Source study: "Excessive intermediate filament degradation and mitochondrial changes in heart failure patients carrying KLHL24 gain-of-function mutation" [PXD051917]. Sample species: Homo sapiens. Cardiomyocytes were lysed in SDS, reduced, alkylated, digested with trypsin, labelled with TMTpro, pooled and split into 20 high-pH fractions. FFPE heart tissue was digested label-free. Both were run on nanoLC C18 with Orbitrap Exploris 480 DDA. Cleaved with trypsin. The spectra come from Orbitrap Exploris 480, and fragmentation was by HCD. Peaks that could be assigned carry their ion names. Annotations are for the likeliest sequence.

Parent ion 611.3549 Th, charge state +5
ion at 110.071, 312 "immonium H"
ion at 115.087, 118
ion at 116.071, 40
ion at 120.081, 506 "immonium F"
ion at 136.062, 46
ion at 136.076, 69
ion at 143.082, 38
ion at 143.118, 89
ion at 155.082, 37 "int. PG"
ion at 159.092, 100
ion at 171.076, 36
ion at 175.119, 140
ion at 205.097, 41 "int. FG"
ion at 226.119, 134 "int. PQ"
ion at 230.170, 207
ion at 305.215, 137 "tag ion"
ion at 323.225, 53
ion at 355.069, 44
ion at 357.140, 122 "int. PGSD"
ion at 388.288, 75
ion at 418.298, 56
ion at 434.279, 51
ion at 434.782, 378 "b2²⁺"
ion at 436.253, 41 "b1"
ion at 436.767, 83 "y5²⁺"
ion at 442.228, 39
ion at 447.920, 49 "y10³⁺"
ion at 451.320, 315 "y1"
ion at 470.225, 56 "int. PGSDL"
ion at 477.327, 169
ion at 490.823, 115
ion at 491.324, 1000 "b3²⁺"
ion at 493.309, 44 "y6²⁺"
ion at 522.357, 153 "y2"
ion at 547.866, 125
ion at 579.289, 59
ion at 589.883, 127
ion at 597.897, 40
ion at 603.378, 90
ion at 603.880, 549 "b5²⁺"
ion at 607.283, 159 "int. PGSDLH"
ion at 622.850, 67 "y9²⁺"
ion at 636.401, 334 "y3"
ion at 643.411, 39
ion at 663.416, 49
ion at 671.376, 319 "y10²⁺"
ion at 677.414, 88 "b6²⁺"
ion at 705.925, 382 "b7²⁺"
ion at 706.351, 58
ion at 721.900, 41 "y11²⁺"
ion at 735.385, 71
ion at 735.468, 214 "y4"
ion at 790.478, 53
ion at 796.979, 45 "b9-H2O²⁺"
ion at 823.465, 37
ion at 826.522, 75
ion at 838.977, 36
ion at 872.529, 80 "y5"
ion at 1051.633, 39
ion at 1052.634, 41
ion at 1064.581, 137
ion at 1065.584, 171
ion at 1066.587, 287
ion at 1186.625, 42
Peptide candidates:
#1 [+304.2071]-MK[+304.2071]LPQFGISTPGSDLHVNAK[+304.2071] 99%
Modifications: a TMTpro tag on the N-terminus, a TMTpro tag on K2 and a TMTpro tag on K20; Molecular formula: C119[13C]21H229N29[15N]6O37S; Theoretical neutral mass: 3051.7361 Da; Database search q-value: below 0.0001; From protein: Neuroblast differentiation-associated protein AHNAK (AHNAK, Q09666); Taxon: Homo sapiens